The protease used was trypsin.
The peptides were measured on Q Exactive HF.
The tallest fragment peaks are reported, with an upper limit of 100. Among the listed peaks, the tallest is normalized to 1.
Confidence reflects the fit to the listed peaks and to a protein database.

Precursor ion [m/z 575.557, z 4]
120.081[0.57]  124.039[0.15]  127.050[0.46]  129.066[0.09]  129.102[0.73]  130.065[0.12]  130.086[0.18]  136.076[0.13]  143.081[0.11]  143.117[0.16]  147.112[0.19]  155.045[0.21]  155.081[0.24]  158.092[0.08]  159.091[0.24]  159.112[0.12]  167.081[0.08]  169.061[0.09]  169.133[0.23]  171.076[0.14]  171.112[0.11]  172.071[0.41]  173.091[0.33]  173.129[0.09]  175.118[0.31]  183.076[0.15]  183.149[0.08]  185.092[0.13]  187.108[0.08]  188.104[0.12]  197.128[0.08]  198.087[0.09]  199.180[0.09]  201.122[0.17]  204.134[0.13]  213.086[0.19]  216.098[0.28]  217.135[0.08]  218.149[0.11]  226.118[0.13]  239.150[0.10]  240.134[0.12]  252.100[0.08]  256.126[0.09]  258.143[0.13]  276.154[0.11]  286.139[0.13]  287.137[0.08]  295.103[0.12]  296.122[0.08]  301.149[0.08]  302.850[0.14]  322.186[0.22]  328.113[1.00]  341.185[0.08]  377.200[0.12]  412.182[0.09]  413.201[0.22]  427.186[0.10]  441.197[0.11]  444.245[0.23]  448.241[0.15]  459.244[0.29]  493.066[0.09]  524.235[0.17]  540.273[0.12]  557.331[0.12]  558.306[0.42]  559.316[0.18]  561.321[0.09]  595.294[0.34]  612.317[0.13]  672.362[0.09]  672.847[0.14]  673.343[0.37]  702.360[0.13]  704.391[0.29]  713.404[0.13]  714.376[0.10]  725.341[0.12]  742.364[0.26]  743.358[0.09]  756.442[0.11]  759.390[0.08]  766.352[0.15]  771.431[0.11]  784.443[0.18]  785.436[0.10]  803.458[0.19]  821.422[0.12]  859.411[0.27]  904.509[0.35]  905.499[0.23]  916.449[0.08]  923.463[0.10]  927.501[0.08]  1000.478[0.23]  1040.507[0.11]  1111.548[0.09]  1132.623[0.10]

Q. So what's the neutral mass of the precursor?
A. From (m/z − 1.00728) × 4 we get 2298.199 Da.

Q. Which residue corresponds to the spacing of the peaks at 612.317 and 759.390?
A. The match is phenylalanine (F): gap 147.073, residue mass 147.068.

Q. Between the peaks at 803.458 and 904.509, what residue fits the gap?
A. Here the gap is 101.051, a match for threonine (T) with its residue mass of 101.048.

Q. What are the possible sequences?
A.
  GNANVRFPVPDDITVKQATEK [99%]

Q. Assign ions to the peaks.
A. 328.113 (int PDD); 129.102 (y1-H2O); 120.081 (F immonium); 558.306 (y10-NH3++); 172.071 (b2); 904.509 (y8); 595.294 (b6-NH3); 704.391 (y6); 742.364 (b7-NH3); 444.245 (y8-NH3++); 155.045 (b2-NH3); 147.112 (y1); 803.458 (y7); 130.086 (y1-NH3); 524.235 (int PVPDD); 448.241 (y4); 672.847 (y12++); 612.317 (b6); 258.143 (y2-H2O); 377.200 (y3); 276.154 (y2); 441.197 (int PDDI); 1132.623 (y10); 301.149 (int QAT); 759.390 (b7)